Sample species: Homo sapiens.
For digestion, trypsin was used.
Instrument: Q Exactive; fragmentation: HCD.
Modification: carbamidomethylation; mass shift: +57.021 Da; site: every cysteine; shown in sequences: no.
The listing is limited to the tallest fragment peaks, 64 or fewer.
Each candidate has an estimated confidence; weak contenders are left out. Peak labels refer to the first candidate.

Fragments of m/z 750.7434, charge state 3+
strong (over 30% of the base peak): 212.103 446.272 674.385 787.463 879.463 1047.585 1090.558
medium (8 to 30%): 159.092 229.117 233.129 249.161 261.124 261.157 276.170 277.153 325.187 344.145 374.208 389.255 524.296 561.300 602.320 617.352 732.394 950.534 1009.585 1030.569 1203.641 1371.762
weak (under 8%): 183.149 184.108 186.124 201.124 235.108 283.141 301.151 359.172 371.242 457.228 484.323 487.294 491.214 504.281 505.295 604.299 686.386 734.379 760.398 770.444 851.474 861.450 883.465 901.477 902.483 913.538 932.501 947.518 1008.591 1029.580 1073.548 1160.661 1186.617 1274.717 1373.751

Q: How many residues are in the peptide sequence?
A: 19 residues in total.

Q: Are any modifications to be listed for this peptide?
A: No.

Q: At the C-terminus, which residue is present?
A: Lysine, written K.

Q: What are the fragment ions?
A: y2 +NK = 261.16 | y4 +GK = 446.27 | y5 +D = 561.30 | y6 +L = 674.39 | y7 +L = 787.46 | y8 +Y = 950.53 | y9 +P = 1047.59 | y9^2 = 524.30 | y10 +L = 1160.66 | y11 +N = 1274.72 | y12 +P = 1371.76 | y12^2 = 686.39 | b2 +FK = 276.17 | b3 +L = 389.26 | b4 +D = 504.28 | b6 +LD = 732.39 | b7 +F = 879.46 | b9 +PN = 1090.56 | b10 +L = 1203.64 | b10^2 = 602.32 | y7-NH3 = 770.44 | y9-H2O = 1029.58 | b3-H2O = 371.24 | b3-H2O^2 = 186.12 | b7-H2O = 861.45 | b10-NH3 = 1186.62 | internal-PN-CO = 184.11 | internal-LD-CO = 201.12 | internal-PN = 212.10 | internal-LD = 229.12 | internal-PY-CO = 233.13 | internal-YL-CO = 249.16 | internal-PY = 261.12 | internal-YL = 277.15 | internal-DGK = 301.15 | internal-PNL = 325.19 | internal-DLD = 344.15 | internal-FPN = 359.17 | internal-LPY = 374.21 | internal-LDLD = 457.23 | internal-LPYL = 487.29 | internal-DLDF = 491.21

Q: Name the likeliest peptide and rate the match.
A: FKLDLDFPNLPYLLDGKNK
Reliability: 99%

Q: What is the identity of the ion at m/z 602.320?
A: The peak at m/z 602.320 is b10^2: the first 10 residues (FKLDLDFPNL), charge 2+.